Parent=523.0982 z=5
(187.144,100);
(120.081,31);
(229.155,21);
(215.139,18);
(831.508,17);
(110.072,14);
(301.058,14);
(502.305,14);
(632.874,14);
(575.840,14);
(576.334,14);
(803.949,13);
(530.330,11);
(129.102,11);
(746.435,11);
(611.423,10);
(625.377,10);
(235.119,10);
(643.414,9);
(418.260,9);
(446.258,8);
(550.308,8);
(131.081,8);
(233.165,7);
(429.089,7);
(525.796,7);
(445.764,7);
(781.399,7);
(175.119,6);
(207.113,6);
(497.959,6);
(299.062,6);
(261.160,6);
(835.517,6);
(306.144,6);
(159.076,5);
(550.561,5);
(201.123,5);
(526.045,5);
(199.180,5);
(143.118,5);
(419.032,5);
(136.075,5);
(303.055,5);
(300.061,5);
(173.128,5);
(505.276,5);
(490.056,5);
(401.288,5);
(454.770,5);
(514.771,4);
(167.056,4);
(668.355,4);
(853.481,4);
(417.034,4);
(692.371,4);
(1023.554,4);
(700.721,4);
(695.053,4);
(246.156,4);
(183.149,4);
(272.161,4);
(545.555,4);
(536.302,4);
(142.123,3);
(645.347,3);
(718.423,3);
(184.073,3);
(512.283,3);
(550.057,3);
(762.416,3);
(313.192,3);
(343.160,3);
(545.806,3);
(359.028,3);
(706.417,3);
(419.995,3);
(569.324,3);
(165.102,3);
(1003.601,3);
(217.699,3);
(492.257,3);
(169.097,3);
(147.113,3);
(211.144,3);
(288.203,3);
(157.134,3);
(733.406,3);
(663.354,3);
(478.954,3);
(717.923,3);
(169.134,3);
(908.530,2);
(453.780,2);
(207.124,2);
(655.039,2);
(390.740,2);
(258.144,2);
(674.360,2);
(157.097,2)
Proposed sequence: TILSPHSAVVDGGIIKDQHLEILR
Conf.: very strong
Other contenders: nothing close
PTMs: none
Calculated monoisotopic mass: 2610.4493 Da
Precursor mass error: +2.0 ppm
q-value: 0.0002
Source protein: Glycerate-and formate-dehydrogenase (A0A0F7SL99)
Precursor neutral mass: 2610.455 Da
Peak labels:
175.119: y1
288.203: y2
401.288: y3
530.330: y4
643.414: y5
390.740: y6++
908.530: y7
454.770: y7++
1023.554: y8
512.283: y8++
576.334: y9++
632.874: y10++
717.923: y12++
478.954: y12+++
746.435: y13++
497.959: y13+++
803.949: y14++
536.302: y14+++
853.481: y15++
569.324: y15+++
655.039: y18+++
700.721: y19+++
215.139: b2
674.360: b14++
445.764: y7-H2O++
446.258: y7-NH3++
187.144: a2
258.144: internal-SAV
343.160: internal-DGGI
492.257: internal-PHSAV
110.072: imm(H)
718.423: y12++ iso1

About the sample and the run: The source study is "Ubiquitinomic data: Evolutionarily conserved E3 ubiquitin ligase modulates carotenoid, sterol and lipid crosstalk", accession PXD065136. organism=Phaffia rhodozyma. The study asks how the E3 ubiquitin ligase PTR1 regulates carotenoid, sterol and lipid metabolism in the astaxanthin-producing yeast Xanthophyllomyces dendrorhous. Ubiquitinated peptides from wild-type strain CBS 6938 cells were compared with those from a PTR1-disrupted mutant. Recorded for this sample: strain: CBS 6938; genotype: wild type; material: cells; time: 12 h culture; extract: K-ε-GG ubiquitin remnant peptide enrichment. Peptides were produced with trypsin as the protease. Which instrument and fragmentation? Q Exactive HF-X and HCD.